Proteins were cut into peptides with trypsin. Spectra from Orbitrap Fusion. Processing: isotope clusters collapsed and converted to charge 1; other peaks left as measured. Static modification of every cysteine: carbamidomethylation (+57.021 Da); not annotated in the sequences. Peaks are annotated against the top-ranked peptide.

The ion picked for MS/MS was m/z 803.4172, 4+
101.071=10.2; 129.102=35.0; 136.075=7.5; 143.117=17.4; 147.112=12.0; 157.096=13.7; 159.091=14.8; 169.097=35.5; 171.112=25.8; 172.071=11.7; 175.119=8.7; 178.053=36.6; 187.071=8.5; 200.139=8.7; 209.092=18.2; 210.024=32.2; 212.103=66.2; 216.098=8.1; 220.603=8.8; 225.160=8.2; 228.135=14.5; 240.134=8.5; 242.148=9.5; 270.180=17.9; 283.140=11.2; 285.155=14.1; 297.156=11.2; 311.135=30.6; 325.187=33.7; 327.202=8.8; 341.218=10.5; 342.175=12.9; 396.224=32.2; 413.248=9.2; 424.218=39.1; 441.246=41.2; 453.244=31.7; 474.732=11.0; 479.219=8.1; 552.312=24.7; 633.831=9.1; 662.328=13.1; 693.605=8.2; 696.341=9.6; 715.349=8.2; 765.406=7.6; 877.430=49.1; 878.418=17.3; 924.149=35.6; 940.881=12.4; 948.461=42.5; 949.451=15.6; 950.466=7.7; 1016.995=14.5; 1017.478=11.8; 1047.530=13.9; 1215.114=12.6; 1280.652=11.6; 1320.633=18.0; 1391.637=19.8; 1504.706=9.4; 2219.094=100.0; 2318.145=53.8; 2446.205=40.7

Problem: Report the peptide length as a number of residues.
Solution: Its length is 31 residues.

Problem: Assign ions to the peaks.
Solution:
imm Q 101.071
a2 129.102
GL-CO internal 143.117
y1 147.112
b2 157.096
GL internal 171.112
GN internal 172.071
EG internal 187.071
NI-CO internal 200.139
NP internal 212.103
SQ internal 216.098
NI internal 228.135
IQ internal 242.148
b3 270.180
LGN internal 285.155
PNI internal 325.187
b4 327.202
IQV internal 341.218
GLGN internal 342.175
a5 413.248
b5-NH3 424.218
b5 441.246
PNIQ internal 453.244
y8++ 474.732
PNIQV internal 552.312
y5 662.328
y13++ 696.341
y7 877.430
y26+++ 924.149
y8 948.461
y19++ 1016.995
y9 1047.530
y23-NH3++ 1215.114
y12 1320.633
y21 2219.094
y22 2318.145
y23 2446.205

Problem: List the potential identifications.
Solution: VGLGNPNIQVSVEGDKVIASGEVASQEEKEK [almost certain]